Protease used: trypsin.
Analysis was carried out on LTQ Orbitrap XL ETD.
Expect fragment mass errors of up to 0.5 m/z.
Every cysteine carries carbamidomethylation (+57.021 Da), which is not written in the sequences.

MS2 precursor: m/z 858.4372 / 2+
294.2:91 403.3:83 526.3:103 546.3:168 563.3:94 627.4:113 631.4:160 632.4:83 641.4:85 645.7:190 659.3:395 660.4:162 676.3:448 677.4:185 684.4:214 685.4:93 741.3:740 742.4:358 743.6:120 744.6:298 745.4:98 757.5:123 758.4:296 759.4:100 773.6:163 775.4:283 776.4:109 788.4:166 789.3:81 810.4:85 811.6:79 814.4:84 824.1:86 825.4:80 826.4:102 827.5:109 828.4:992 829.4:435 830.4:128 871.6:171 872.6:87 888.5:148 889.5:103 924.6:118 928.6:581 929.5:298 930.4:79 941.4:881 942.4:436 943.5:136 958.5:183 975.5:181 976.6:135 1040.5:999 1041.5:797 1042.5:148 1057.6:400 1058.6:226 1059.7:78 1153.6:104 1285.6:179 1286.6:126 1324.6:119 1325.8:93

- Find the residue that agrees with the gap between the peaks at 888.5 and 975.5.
  With a residue mass of 87.0, serine (S) matches the gap of 87.0.

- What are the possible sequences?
  * DLYGNIVLSGGTTMFK (0.99)

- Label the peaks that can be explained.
  294.2 [y2], 526.3 [y4], 627.4 [y5], 684.4 [y6], 741.3 [y7], 828.4 [y8], 941.4 [y9], 1040.5 [y10], 1153.6 [y11], 1324.6 [y13], 744.6 [y14^2], 563.3 [b5], 676.3 [b6], 775.4 [b7], 888.5 [b8], 975.5 [b9], 810.4 [y8-H2O], 659.3 [b6-NH3], 757.5 [b7-H2O], 758.4 [b7-NH3], 871.6 [b8-NH3], 958.5 [b9-NH3], 660.4 [b6-NH3 isotope], 677.4 [b6 isotope], 685.4 [y6 isotope], 742.4 [y7 isotope], 759.4 [b7-NH3 isotope], 776.4 [b7 isotope], 829.4 [y8 isotope], 872.6 [b8-NH3 isotope], 889.5 [b8 isotope], 942.4 [y9 isotope], 976.6 [b9 isotope], 1041.5 [y10 isotope], 1325.8 [y13 isotope]

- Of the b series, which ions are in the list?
  b5, b6, b7, b8 and b9.

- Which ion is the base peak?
  The annotation at m/z 1040.5 is y10, which stands for the last 10 residues (VLSGGTTMFK), charge 1+.

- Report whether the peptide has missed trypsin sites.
  No missed cleavages.